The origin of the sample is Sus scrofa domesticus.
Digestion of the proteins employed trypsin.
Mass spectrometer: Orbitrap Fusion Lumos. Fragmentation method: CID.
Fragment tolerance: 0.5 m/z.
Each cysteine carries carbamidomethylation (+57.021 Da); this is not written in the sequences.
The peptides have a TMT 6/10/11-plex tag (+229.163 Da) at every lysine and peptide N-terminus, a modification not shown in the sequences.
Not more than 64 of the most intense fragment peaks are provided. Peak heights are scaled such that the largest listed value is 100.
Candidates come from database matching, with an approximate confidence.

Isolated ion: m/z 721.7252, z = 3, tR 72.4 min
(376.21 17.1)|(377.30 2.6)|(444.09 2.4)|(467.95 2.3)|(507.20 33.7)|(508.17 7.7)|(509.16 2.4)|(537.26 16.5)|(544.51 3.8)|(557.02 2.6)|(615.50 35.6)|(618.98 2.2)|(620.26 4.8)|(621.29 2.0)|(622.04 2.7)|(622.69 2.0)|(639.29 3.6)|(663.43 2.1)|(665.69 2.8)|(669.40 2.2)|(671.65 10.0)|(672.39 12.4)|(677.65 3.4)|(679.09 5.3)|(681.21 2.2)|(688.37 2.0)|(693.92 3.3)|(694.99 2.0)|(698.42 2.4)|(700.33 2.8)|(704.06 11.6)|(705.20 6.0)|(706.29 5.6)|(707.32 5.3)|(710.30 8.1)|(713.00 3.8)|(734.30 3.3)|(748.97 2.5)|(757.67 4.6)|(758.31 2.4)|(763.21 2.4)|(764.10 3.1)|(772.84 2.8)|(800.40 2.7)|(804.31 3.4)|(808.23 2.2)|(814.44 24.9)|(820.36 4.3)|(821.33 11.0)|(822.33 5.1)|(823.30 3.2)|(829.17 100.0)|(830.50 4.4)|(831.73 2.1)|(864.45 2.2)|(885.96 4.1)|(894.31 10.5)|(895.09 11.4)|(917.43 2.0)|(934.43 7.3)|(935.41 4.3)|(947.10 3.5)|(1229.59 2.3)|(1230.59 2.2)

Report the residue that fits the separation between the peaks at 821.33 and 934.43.
Taking the difference yields 113.10, in agreement with leucine or isoleucine (L/I), residue mass 113.08.

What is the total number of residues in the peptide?
Number of residues: 16.

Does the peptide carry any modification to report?
The answer is no.

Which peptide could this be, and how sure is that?
NSLCPSGGNIISNLMK (prob. 0.99)

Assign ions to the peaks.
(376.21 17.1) y_1|(377.30 2.6) y_1 isotope|(444.09 2.4) ?|(467.95 2.3) ?|(507.20 33.7) y_2|(508.17 7.7) y_2 isotope|(509.16 2.4) ?|(537.26 16.5) ?|(544.51 3.8) ?|(557.02 2.6) ?|(615.50 35.6) b_10(2+)|(618.98 2.2) ?|(620.26 4.8) y_3|(621.29 2.0) y_3 isotope|(622.04 2.7) ?|(622.69 2.0) ?|(639.29 3.6) ?|(663.43 2.1) ?|(665.69 2.8) ?|(669.40 2.2) ?|(671.65 10.0) b_11(2+)|(672.39 12.4) ?|(677.65 3.4) ?|(679.09 5.3) ?|(681.21 2.2) ?|(688.37 2.0) ?|(693.92 3.3) ?|(694.99 2.0) ?|(698.42 2.4) ?|(700.33 2.8) ?|(704.06 11.6) b_4|(705.20 6.0) b_4 isotope|(706.29 5.6) ?|(707.32 5.3) ?|(710.30 8.1) ?|(713.00 3.8) ?|(734.30 3.3) y_4|(748.97 2.5) ?|(757.67 4.6) ?|(758.31 2.4) ?|(763.21 2.4) ?|(764.10 3.1) ?|(772.84 2.8) ?|(800.40 2.7) ?|(804.31 3.4) y_5-NH3|(808.23 2.2) ?|(814.44 24.9) ?|(820.36 4.3) ?|(821.33 11.0) y_5|(822.33 5.1) y_5 isotope|(823.30 3.2) ?|(829.17 100.0) b_14(2+)|(830.50 4.4) ?|(831.73 2.1) ?|(864.45 2.2) ?|(885.96 4.1) ?|(894.31 10.5) b_15(2+)|(895.09 11.4) ?|(917.43 2.0) ?|(934.43 7.3) y_6|(935.41 4.3) y_6 isotope|(947.10 3.5) ?|(1229.59 2.3) b_10|(1230.59 2.2) b_10 isotope